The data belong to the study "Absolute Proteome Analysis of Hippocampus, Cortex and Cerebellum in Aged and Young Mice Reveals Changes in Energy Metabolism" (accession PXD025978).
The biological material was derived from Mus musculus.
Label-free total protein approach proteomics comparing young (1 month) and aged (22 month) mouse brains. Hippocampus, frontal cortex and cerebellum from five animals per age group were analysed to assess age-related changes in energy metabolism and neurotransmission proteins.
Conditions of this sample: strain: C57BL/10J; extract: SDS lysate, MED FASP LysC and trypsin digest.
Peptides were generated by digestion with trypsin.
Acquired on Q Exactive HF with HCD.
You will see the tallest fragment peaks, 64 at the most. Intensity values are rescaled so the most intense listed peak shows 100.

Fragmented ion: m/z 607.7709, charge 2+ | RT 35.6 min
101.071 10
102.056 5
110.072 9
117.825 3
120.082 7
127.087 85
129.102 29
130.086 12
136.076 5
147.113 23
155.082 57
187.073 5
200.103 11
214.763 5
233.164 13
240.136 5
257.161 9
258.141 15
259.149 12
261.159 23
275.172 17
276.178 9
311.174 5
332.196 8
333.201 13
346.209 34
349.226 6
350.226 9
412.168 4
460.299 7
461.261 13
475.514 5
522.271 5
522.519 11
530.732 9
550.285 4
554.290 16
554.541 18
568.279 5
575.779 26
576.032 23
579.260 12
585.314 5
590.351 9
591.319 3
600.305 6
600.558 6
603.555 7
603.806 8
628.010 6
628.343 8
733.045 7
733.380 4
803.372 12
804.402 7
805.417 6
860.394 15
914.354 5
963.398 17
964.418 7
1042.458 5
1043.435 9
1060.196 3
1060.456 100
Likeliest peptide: GPPCGPVNCNEK (near certain)
Modified residues: none; Formula: C49H79N15O17S2; Theoretical neutral mass: 1213.5220 Da; Intensity explained: 46%; Backbone bonds with an ion: 6 of 11; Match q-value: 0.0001; Protein's organism: Mus musculus; Neutral mass: 1213.527 Da; Residues the ladder does not order: P6-E11
Fragment assignments:
- 147.113: y1
- 803.372: y7
- 860.394: y8
- 963.398: y9
- 1060.456: y10
- 530.732: y10++
- 579.260: y11++
- 155.082: b2
- 412.168: b5
- 129.102: y1-H2O
- 130.086: y1-NH3
- 1043.435: y10-NH3
- 127.087: a2
- 311.174: int(PVN)
- 102.056: imm E